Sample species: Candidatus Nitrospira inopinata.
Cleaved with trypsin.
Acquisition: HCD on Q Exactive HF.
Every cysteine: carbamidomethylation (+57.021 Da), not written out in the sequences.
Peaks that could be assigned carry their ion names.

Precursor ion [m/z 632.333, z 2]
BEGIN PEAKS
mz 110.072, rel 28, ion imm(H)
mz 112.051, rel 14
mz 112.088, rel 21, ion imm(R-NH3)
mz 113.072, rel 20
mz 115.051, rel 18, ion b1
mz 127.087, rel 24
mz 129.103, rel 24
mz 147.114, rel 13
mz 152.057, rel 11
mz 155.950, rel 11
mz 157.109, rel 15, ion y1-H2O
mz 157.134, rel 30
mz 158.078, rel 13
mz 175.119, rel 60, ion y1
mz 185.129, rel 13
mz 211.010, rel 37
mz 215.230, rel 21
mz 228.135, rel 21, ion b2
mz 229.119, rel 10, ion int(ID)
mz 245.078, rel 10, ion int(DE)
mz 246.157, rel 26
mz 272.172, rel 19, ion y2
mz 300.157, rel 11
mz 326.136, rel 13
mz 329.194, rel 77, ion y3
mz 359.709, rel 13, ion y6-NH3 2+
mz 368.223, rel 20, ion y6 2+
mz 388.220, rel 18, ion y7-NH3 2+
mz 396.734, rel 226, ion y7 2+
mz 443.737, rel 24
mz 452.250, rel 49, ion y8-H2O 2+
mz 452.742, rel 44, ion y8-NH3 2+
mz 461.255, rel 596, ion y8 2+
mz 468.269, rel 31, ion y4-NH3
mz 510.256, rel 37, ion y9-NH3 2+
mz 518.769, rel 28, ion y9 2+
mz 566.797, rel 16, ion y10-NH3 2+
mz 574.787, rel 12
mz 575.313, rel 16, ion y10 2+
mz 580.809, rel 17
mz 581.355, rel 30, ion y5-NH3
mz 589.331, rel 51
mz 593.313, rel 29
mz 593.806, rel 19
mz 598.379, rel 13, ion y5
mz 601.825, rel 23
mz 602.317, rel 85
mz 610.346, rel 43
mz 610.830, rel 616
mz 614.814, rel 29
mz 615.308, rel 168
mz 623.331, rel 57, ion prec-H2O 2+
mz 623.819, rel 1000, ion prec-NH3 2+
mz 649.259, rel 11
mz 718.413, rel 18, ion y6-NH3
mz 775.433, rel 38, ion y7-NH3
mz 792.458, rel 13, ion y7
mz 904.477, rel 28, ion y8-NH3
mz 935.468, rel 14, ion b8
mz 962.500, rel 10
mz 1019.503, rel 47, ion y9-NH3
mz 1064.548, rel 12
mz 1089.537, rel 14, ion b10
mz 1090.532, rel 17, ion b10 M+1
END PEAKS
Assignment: [+43.0058]-AIDEGHLRGPR, 85%
Modified residues: carbamylation on the N-terminus
Chemical formula: C52H86N20O17
Explained intensity: 65%
Bond coverage: 9 of 10
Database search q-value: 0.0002
Protein match: Amidohydrolase (NITINOP_2052, A0A0S4KUP1)
Location: 149-159
Neutral mass: 1262.651 Da